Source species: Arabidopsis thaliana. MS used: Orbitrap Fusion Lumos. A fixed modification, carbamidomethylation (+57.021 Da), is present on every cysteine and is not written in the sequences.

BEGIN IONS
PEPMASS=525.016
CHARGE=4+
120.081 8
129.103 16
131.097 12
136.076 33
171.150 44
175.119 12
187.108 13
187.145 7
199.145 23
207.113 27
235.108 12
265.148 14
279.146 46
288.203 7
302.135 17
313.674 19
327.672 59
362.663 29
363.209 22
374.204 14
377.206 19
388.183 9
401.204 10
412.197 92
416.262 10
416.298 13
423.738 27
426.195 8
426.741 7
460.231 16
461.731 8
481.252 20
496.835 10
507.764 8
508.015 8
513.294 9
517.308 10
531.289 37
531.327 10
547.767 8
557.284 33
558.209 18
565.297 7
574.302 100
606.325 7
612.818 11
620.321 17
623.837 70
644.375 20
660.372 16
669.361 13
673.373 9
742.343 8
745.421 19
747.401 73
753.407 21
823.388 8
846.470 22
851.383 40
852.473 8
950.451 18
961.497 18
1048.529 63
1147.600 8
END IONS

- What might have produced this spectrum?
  {"YARS[+79.9663]PPVVVSDVSEDKLR": "confident"}

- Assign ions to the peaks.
  immonium Y (136.076); internal VV-28 (171.150); y1 (175.119); internal VS (187.108); internal VV (199.145); a2 (207.113); b2 (235.108); b5-98^2 (279.146); y2 (288.203); internal VSD (302.135); b6-98^2 (327.672); y6^2 (374.204); b7-98^2 (377.206); internal VVSD (401.204); y3 (416.298); y7^2 (423.738); b7^2 (426.195); b8-98^2 (426.741); b4-98 (460.231); y8^2 (481.252); y4 (531.327); b5-98 (557.284); b4 (558.209); y10-18^2 (565.297); y10^2 (574.302); y11^2 (623.837); y5 (660.372); y12^2 (673.373); y6 (747.401); b7-98 (753.407); a7 (823.388); y7 (846.470); b7 (851.383); b8-98 (852.473); b8 (950.451); y8 (961.497); y9 (1048.529); y10 (1147.600)

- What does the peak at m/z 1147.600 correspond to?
  The signal at m/z 1147.600 is annotated y10: the last 10 residues (VSDVSEDKLR), charge 1+.